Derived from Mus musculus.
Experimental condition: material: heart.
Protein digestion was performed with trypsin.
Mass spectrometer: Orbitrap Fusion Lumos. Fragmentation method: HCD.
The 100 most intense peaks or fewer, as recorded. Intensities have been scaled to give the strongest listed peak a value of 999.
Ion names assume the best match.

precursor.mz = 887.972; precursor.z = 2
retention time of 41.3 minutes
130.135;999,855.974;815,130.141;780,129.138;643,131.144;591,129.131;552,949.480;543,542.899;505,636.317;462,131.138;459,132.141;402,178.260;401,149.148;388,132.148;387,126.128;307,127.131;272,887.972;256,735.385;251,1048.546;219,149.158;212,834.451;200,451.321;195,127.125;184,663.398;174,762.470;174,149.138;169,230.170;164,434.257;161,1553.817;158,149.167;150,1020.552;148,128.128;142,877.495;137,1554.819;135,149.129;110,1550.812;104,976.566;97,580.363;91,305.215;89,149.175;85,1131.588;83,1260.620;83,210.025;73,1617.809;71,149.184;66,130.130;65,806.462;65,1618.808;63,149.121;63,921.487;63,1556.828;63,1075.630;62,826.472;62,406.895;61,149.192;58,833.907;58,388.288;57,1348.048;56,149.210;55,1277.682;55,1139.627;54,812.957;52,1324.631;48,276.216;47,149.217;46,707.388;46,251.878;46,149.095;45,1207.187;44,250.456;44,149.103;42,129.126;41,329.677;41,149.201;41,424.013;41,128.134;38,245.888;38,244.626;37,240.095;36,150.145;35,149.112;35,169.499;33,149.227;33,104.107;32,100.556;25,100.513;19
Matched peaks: 451.321 [y1 +K[+304.2071]]; 580.363 [y2 +E]; 826.472 [y4 +VM[+15.9949]]; 1139.627 [y7 +VVD]; 434.257 [b1 +[+304.2071]-E]; 636.317 [b3 +SD]; 735.385 [b4 +V]; 834.451 [b5 +V]; 949.480 [b6 +D]; 1048.546 [b7 +V]; 1324.631 [b9 +M[+15.9949]E]; 663.398 [y3-CH4SO]; 762.470 [y4-CH4SO]; 877.495 [y5-CH4SO]; 976.566 [y6-CH4SO]; 1075.630 [y7-CH4SO]; 1131.588 [b8-CH4SO]; 1260.620 [b9-CH4SO]; 707.388 [a4]; 806.462 [a5]; 921.487 [a6]; 1020.552 [a7]; 855.974 [parent-CH4SO^2]; 887.972 [parent^2]; 305.215 [tag ion]; 126.128 [tag reporter]; 127.125 [tag reporter]; 127.131 [tag reporter]; 128.128 [tag reporter]; 128.134 [tag reporter]; 129.126 [tag reporter]; 129.131 [tag reporter]; 129.138 [tag reporter]; 130.130 [tag reporter]; 130.135 [tag reporter]; 130.141 [tag reporter]; 131.138 [tag reporter]; 131.144 [tag reporter]; 132.141 [tag reporter]; 132.148 [tag reporter]
Proposed sequence: [+304.2071]-ESDVVDVM[+15.9949]EK[+304.2071] (high)
Mods: a TMTpro tag on the N-terminus, oxidation on M8 and a TMTpro tag on K10 | Chemical formula: C63[13C]14H129N13[15N]4O27S | Explained intensity: 71% | Backbone bonds with an ion: 8 of 9 | Order taken from the database: S2-D3